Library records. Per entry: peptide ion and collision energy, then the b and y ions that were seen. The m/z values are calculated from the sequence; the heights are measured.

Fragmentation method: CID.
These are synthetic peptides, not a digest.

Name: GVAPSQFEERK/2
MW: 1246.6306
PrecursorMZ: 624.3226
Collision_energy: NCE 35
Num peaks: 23
228.134 23 b3
303.214 53 y2
325.187 2 b4
354.687 1 y5++
412.219 4 b5
418.717 14 y6++
432.257 46 y3
462.233 30 y7++
510.759 999 y8++
540.278 12 b6
546.278 550 y9++
551.270 15 b10++
561.299 48 y4
595.812 26 y10++
687.346 23 b7
708.367 48 y5
816.389 23 b8
836.426 28 y6
923.458 36 y7
945.431 27 b9
1020.511 194 y8
1091.548 28 y9
1101.532 31 b10

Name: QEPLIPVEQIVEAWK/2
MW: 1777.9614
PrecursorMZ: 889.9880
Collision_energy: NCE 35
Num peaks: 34
258.108 7 b2
333.192 6 y2
355.161 7 b3
404.229 7 y3
437.245 1 y7++
468.245 15 b4
501.766 1 y8++
533.272 15 y4
551.301 1 y9++
581.329 169 b5
599.827 31 y10++
632.340 9 y5
656.369 19 y11++
678.382 3 b6
712.911 1 y12++
745.424 6 y6
761.437 403 y13++
777.451 6 b7
825.959 6 y14++
873.483 15 y7
906.493 2 b8
1002.525 16 y8
1034.552 3 b9
1101.594 7 y9
1147.636 5 b10
1198.647 999 y10
1246.704 7 b11
1311.731 38 y11
1375.747 9 b12
1424.815 2 y12
1446.784 8 b13
1521.868 80 y13
1632.863 5 b14
1650.910 1 y14

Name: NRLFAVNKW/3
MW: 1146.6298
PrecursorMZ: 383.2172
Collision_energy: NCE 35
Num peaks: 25
136.079 4 b2++
167.100 2 y2++
192.621 3 b3++
205.097 45 y1
224.121 44 y3++
266.156 154 b4++
271.151 134 b2
273.655 662 y4++
301.674 779 b5++
309.174 445 y5++
333.192 49 y2
351.208 804 b6++
382.708 6 y6++
408.230 40 b7++
439.250 48 y7++
447.235 999 y3
472.277 96 b8++
517.301 29 y8++
531.304 368 b4
546.303 664 y4
602.341 561 b5
617.341 324 y5
701.409 19 b6
764.409 3 y6
815.452 5 b7

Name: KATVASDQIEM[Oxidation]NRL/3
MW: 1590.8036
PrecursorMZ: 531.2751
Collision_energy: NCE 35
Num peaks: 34
200.139 9 b2
236.150 3 b5++
275.144 35 y4++
288.203 53 y2
301.187 19 b3
337.179 18 b7++
339.666 238 y5++
396.208 288 y6++
400.255 109 b4
401.209 240 b8++
402.246 239 y3
457.751 306 b9++
460.237 72 y7++
471.293 115 b5
517.750 33 y8++
522.272 304 b10++
549.281 439 y4
558.325 66 b6
561.266 36 y9++
595.790 164 b11++
596.785 104 y10++
646.319 12 y11++
652.811 48 b12++
673.352 132 b7
678.324 999 y5
696.843 7 y12++
730.862 720 b13++
791.408 187 y6
801.410 674 b8
914.494 177 b9
919.467 6 y7
1034.494 3 y8
1043.537 10 b10
1192.563 1 y10

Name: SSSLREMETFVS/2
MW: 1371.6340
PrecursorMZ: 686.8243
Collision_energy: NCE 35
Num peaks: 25
205.118 12 y2
262.103 2 b3
352.187 11 y3
375.187 1 b4
396.189 1 b7++
453.234 18 y4
511.235 10 b9++
531.289 26 b5
556.276 15 y9++
582.277 42 y5
584.769 377 b10++
599.792 8 y10++
634.303 999 b11++
643.308 20 y11++
660.331 22 b6
713.317 2 y6
791.372 33 b7
842.360 5 y7
920.414 64 b8
998.461 8 y8
1021.462 54 b9
1111.545 4 y9
1168.530 119 b10
1198.577 1 y10
1267.599 2 b11

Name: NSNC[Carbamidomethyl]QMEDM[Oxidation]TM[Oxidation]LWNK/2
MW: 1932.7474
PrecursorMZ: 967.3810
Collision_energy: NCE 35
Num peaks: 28
316.125 12 b3
447.235 572 y3
476.156 132 b4
478.222 22 y7++
560.319 483 y4
604.214 157 b5
707.354 297 y5
729.807 37 y11++
735.255 255 b6
808.402 463 y6
809.822 370 y12++
864.297 221 b7
866.844 614 y13++
910.360 316 y14++
955.438 353 y7
979.324 108 b8
1070.464 999 y8
1126.360 115 b9
1199.507 752 y9
1227.407 110 b10
1330.548 604 y10
1374.443 212 b11
1458.606 204 y11
1487.527 355 b12
1618.637 186 y12
1673.606 258 b13
1732.680 13 y13
1787.649 105 b14

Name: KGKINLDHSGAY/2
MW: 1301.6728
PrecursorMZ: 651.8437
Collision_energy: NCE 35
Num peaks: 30
182.081 1 y1
186.124 4 b2
253.118 44 y2
310.140 6 y3
314.219 32 b3
325.132 2 y6++
327.719 1 b6++
385.232 1 b7++
397.172 47 y4
427.303 24 b4
453.761 47 b8++
495.238 9 y9++
497.277 130 b9++
525.788 167 b10++
534.231 255 y5
541.346 34 b5
559.285 44 y10++
561.307 999 b11++
587.796 113 y11++
654.430 9 b6
762.342 39 y7
769.457 269 b7
876.385 101 y8
906.516 181 b8
989.469 65 y9
993.548 75 b9
1050.569 9 b10
1117.564 19 y10
1121.606 9 b11
1174.585 67 y11

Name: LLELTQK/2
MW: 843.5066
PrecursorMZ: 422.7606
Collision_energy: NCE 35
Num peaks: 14
147.113 9 y1
227.175 324 b2
245.155 1 y4++
275.171 9 y2
309.676 3 y5++
356.218 57 b3
366.219 14 y6++
376.219 64 y3
469.302 26 b4
489.303 125 y4
570.350 7 b5
618.346 999 y5
698.408 14 b6
731.430 90 y6

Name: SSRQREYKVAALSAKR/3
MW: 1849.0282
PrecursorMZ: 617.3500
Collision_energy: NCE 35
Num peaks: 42
175.071 24 b2
175.119 24 y1
230.119 1 b4++
231.145 1 y4++
287.687 6 y5++
303.214 12 y2
308.170 35 b5++
323.206 5 y6++
331.172 20 b3
358.724 62 y7++
372.691 89 b6++
374.251 23 y3
408.259 14 y8++
454.223 25 b7++
459.231 11 b4
461.283 67 y4
472.306 14 y9++
518.270 84 b8++
567.804 60 b9++
574.367 106 y5
603.323 68 b10++
638.841 34 b11++
645.404 118 y6
695.383 72 b12++
696.410 34 y12++
716.441 236 y7
738.900 46 b13++
744.375 13 b6
760.439 140 y13++
774.418 128 b14++
815.510 136 y8
838.466 999 b15++
838.489 999 y14++
907.438 24 b7
943.605 22 y9
1035.533 2 b8
1106.668 41 y10
1134.601 3 b9
1205.639 1 b10
1235.711 11 y11
1276.676 1 b11
1476.792 1 b13

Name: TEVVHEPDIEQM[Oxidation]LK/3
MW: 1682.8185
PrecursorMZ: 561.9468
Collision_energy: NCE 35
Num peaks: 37
204.120 3 y3++
231.098 134 b2
260.197 6 y2
268.149 1 y4++
283.650 3 b5++
330.166 20 b3
332.670 7 y5++
348.172 7 b6++
389.212 26 y6++
396.698 5 b7++
407.232 16 y3
429.234 7 b4
446.726 4 y7++
454.211 27 b8++
495.252 53 y8++
510.753 19 b9++
535.291 78 y4
566.293 5 b5
575.275 10 b10++
628.303 44 y10++
639.304 11 b11++
664.333 65 y5
677.837 180 y11++
695.336 38 b6
727.371 999 y12++
769.364 17 b13++
777.417 24 y6
791.893 35 y13++
792.389 16 b7
892.444 5 y7
907.416 35 b8
989.497 27 y8
1020.500 8 b9
1118.540 8 y9
1149.542 1 b10
1277.601 1 b11
1424.636 1 b12

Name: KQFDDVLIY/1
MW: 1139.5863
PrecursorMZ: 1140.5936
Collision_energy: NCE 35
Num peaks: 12
404.229 11 b3
408.249 2 y3
507.318 1 y4
519.256 54 b4
622.345 8 y5
634.283 70 b5
733.352 164 b6
737.372 1 y6
846.436 302 b7
884.440 3 y7
959.520 999 b8
1012.499 6 y8

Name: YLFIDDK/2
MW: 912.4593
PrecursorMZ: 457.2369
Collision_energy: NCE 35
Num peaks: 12
147.113 10 y1
262.140 65 y2
277.155 332 b2
319.163 7 y5++
377.167 60 y3
424.223 78 b3
490.251 104 y4
537.307 24 b4
637.319 999 y5
652.334 56 b5
750.403 44 y6
767.361 11 b6

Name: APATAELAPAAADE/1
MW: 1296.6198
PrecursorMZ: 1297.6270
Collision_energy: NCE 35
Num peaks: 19
405.162 6 y4
412.219 13 b5
476.199 8 y5
541.262 47 b6
573.251 595 y6
644.289 275 y7
654.346 383 b7
725.383 999 b8
757.373 63 y8
822.436 73 b9
886.415 53 y9
893.473 208 b10
957.452 21 y10
964.510 456 b11
1035.547 420 b12
1058.500 34 y11
1129.537 17 y12
1150.574 417 b13
1226.590 21 y13